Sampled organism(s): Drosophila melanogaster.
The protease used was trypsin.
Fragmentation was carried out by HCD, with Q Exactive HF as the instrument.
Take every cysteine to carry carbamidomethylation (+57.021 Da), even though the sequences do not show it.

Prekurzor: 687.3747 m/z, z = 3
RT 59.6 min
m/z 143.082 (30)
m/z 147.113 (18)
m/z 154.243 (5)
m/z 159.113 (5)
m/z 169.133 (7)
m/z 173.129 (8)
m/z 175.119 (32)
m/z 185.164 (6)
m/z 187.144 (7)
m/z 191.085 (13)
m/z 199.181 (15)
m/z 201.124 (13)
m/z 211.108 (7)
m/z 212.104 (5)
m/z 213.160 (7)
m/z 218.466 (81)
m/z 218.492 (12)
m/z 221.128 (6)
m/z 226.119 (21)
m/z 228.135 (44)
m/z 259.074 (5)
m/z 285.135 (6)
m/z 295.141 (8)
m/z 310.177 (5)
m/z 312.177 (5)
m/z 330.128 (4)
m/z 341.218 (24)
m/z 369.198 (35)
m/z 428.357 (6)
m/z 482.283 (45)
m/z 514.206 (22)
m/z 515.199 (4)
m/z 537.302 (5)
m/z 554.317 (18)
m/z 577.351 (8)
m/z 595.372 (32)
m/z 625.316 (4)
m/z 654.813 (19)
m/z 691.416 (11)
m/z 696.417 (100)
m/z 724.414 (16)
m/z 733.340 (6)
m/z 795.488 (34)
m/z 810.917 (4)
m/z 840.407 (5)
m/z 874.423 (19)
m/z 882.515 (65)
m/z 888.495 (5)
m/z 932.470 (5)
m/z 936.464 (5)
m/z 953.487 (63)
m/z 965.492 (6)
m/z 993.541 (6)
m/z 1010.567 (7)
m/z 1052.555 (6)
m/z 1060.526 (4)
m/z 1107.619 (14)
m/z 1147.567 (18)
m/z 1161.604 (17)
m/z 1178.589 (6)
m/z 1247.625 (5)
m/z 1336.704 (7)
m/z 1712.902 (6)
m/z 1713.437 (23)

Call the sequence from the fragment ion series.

Neutral mass 2059.102 Da (precursor m/z 687.3747, 3+).

Beginning at water plus a proton (19.018), read the y ions from the C-terminus:
y1 175.119: +156.101 = R
y2 312.177: +137.058 = H
y3 369.198: +57.021 = G
y4 482.283: +113.085 = L/I
y5 595.372: +113.089 = L/I
y6 696.417: +101.045 = T
y7 795.488: +99.071 = V
y8 882.515: +87.027 = S
y9 1010.567: +128.052 = Q
y10 1107.619: +97.052 = P
y? 1336.704: +229.085 = possibly D + N (order not shown)
Delta (MH+ - last y): 723.41 = a gap, not read here

b ladder, read from the N-terminal end, beginning with a proton (1.007):
b2 228.135: +227.128 = possibly A + R, or L/I + N, or Q + V (order not shown)
b3 341.218: +113.083 = L/I
b5 577.351: +236.133 = possibly H + V (order not shown)
b6 724.414: +147.063 = F
b? 953.487: +229.073 = possibly D + N (order not shown)
b? 1178.589: +225.102 = possibly P + Q (order not shown)

That gives (227.128 Da)L(236.133 Da)F(229.073 Da)PQSVTLLGHR; these steps do not settle the rest. L stands for leucine or isoleucine, which have the same mass.

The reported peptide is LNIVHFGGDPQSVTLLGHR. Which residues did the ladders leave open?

LN accounts for the 227.128 gap (calc. 227.127).
VH accounts for the 236.133 gap (calc. 236.127).
GGD accounts for the 229.073 gap (calc. 229.070).
Total: 2059.096 Da calculated, 2059.102 Da from the precursor.

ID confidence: 0.99
Peaks accounted for: 175.119 y1 | 312.177 y2 | 369.198 y3 | 482.283 y4 | 595.372 y5 | 696.417 y6 | 795.488 y7 | 882.515 y8 | 1010.567 y9 | 1107.619 y10 | 554.317 y10^2 | 1336.704 y13 | 810.917 y15^2 | 228.135 b2 | 341.218 b3 | 577.351 b5 | 724.414 b6 | 953.487 b9 | 1178.589 b11 | 993.541 y9-NH3 | 965.492 y18-NH3^2 | 211.108 b2-NH3 | 936.464 b9-NH3 | 1247.625 b12-H2O | 173.129 internal VT-CO | 185.164 internal IV-CO | 201.124 internal VT | 213.160 internal IV | 226.119 internal PQ | 285.135 internal HF